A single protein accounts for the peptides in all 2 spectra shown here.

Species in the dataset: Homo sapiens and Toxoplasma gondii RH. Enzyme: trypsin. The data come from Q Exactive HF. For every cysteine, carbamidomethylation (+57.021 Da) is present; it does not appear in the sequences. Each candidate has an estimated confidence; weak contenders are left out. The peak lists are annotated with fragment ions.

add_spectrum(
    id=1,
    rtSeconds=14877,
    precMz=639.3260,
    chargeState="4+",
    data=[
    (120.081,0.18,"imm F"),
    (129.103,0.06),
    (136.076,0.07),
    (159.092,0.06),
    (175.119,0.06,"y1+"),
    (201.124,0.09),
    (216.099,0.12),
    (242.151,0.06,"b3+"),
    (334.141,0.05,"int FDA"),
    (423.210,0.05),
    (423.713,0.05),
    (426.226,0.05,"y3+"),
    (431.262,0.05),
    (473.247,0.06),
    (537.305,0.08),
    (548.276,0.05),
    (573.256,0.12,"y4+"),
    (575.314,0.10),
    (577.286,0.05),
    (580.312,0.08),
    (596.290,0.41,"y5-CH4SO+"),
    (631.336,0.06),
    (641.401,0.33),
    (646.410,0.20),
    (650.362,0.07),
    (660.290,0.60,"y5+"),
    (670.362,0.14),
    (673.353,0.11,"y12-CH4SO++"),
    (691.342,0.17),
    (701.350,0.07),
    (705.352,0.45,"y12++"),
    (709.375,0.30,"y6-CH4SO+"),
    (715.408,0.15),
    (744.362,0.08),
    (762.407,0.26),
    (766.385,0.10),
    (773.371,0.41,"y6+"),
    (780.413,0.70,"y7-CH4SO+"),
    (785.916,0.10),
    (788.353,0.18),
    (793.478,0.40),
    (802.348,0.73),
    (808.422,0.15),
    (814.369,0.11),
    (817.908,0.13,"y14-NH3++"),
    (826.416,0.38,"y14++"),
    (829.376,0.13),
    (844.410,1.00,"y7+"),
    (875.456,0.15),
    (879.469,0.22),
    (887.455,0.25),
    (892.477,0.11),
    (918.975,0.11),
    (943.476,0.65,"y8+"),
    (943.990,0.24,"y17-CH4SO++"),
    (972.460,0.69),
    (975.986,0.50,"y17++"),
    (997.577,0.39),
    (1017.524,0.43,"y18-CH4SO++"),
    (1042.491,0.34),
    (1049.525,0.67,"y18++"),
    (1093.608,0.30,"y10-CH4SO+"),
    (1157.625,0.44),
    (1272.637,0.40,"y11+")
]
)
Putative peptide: AGISQFDAIELHDTLVALSM(ox)NHR
Match confidence: 99%

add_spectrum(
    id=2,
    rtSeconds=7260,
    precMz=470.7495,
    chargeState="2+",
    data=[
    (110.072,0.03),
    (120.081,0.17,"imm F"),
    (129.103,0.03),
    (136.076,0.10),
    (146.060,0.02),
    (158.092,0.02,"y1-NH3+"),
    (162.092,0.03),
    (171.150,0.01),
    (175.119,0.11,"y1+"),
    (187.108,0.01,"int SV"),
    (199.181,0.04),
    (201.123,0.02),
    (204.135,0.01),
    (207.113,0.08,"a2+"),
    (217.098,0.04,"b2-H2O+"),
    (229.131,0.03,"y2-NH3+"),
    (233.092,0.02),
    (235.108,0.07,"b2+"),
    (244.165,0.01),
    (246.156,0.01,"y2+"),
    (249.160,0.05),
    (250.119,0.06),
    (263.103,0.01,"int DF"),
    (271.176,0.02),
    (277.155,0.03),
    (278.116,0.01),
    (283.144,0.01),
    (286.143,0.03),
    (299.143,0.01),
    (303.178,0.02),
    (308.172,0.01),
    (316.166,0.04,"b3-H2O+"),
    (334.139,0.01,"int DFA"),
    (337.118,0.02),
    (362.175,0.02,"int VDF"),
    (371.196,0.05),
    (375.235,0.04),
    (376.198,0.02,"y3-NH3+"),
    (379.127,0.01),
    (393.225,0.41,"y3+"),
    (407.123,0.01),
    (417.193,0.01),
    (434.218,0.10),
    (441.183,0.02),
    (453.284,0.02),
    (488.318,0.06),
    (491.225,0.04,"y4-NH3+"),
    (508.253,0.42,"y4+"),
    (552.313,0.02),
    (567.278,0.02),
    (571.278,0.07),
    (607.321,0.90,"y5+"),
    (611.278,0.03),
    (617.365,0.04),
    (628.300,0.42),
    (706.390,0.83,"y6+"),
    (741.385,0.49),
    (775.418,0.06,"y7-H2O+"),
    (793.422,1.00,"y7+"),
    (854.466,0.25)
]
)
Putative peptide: FSVVDFAR
Match confidence: 99%

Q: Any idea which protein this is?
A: Uncharacterized protein (BN1205_002140, B6KHH9, Toxoplasma gondii).

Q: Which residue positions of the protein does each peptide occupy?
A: AGISQFDAIELHDTLVALSMNHR (294-316), FSVVDFAR (414-421).

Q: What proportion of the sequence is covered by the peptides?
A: That is 31 of 568 residues, so 5%.